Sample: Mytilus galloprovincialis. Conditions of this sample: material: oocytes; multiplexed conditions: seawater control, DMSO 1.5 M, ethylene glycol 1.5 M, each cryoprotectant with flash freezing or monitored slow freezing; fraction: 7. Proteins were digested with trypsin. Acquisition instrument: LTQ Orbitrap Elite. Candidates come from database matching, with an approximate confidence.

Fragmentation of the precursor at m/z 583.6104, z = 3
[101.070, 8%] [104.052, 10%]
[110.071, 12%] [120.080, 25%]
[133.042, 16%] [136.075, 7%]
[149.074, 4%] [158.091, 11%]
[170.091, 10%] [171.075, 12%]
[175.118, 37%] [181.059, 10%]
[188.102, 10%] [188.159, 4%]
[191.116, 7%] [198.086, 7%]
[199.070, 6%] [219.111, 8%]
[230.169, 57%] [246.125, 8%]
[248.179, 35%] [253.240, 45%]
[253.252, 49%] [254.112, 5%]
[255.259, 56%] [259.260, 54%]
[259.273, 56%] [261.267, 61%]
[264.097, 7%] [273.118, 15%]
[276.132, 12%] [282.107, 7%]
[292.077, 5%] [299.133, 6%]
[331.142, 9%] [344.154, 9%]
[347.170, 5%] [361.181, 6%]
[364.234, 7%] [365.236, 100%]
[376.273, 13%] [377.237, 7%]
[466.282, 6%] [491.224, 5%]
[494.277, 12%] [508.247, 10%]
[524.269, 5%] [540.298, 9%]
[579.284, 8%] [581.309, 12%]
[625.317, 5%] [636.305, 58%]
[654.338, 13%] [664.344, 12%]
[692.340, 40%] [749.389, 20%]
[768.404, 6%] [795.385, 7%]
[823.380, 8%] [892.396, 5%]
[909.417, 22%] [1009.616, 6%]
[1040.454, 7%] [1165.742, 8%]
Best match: [TMT6plex]-QSTYMC[Carbamidomethyl]LGAFADR (0.99)
Modifications: a TMT 6/10/11-plex tag on the N-terminus and carbamidomethylation on C6 | Chemical formula: C72[13C]4H118N19[15N]O23S2 | Source protein: Vitellogenin (MGAL_10B083961, A0A8B6F3S5) | Precursor neutral mass: 1747.809 Da
Fragment assignments: y1 175.12, y3 361.18, y4 508.25, y5 579.28, y6 636.31, y7 749.39, y8 909.42, y9 1040.45, y1-17 158.09, y2-17 273.12, y3-17 344.15, y4-17 491.22, y8-17 892.40, b4-17 692.34, b5-17 823.38, internal GAF 276.13, internal C[Carbamidomethyl]LG 331.14, internal GAFA 347.17, Imm-Q 101.07, Imm-M 104.05, Imm-F 120.08, Imm-C(cam) 133.04, Imm-Y 136.08, cleaved tag 230.17